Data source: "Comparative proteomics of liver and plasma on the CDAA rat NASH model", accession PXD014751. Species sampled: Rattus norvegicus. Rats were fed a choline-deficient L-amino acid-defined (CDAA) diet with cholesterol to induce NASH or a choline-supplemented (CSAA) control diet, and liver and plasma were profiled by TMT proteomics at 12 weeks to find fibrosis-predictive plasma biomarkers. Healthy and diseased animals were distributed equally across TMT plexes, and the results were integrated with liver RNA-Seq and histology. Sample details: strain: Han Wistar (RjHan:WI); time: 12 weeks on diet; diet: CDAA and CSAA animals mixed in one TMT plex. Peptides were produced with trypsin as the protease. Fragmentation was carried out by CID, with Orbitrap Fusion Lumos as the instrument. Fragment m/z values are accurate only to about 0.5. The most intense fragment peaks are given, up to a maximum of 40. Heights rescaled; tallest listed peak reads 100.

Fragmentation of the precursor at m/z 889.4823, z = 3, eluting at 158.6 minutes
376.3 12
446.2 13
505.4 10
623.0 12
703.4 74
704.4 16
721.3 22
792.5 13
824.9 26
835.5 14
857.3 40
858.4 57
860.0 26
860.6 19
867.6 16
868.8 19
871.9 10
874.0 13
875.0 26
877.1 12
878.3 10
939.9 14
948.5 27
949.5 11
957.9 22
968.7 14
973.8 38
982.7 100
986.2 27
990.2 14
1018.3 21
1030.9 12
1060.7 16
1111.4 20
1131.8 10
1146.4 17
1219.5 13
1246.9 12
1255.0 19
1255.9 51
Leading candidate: (+229.16)-TDC(+57.02)DNLPTFEIAK(+229.16)PTEK(+229.16) - 99%
Mods: a TMT 6/10/11-plex tag on the N-terminus, carbamidomethylation on C3, a TMT 6/10/11-plex tag on K13 and a TMT 6/10/11-plex tag on K17 | Theoretical neutral mass: 2665.4242 Da | Precursor error: +0.3 ppm | Share of listed intensity explained: 49% | Backbone bonds with an ion: 10 of 16 | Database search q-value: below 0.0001 | Precursor neutral mass: 2665.425 Da
Interpreted peaks:
376.3 → y1
446.2 → b2
505.4 → y2
623.0 → y7^2+
703.4 → y4
704.4 → y4 M+1
721.3 → b4
835.5 → b5
860.0 → y11^2+
948.5 → b6
949.5 → b6 M+1
973.8 → y13^2+
982.7 → b13^2+
1030.9 → b14^2+ or y14^2+
1060.7 → y5
1111.4 → y15^2+
1131.8 → y6
1146.4 → b16^2+